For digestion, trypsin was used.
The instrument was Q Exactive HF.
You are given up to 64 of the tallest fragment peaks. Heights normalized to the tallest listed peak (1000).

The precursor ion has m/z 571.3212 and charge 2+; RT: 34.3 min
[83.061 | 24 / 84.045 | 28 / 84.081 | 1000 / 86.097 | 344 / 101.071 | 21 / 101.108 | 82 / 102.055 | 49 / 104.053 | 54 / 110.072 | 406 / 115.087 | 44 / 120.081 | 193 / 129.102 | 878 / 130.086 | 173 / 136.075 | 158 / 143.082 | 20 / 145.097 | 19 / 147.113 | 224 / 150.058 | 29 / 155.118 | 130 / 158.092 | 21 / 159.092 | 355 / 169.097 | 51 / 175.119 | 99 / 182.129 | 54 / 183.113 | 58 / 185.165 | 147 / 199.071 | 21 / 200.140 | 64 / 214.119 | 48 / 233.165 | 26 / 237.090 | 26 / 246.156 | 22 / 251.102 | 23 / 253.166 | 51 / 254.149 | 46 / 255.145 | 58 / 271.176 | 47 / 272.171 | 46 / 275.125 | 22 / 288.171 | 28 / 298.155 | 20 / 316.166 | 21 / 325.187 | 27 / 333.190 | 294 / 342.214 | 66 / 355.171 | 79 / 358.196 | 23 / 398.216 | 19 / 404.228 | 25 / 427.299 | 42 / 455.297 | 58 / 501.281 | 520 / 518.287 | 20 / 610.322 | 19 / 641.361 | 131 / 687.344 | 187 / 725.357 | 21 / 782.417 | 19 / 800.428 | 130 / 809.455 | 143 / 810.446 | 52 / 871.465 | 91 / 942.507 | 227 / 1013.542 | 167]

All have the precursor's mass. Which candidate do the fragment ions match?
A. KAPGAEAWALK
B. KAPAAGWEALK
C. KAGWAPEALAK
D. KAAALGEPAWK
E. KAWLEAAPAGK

Option D.

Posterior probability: 99%
Fragment matches: 147.11 is y1 +K; 333.19 is y2 +W; 404.23 is y3 +A; 501.28 is y4 +P; 687.34 is y6 +GE; 800.43 is y7 +L; 871.47 is y8 +A; 942.51 is y9 +A; 1013.54 is y10 +A; 200.14 is b2 +KA; 271.18 is b3 +A; 342.21 is b4 +A; 455.30 is b5 +L; 641.36 is b7 +GE; 809.46 is b9 +PA; 129.10 is y1-H2O; 130.09 is y1-NH3; 316.17 is y2-NH3; 782.42 is y7-H2O; 182.13 is b2-H2O; 183.11 is b2-NH3; 253.17 is b3-H2O; 254.15 is b3-NH3; 325.19 is b4-NH3; 101.11 is a1; 427.30 is a5; 115.09 is int AA-CO; 143.08 is int AA; 169.10 is int PA; 214.12 is int AAA; 84.05 is imm(E-H2O); 84.08 is imm(K-NH3); 86.10 is imm(L/I); 102.06 is imm(E); 159.09 is imm(W)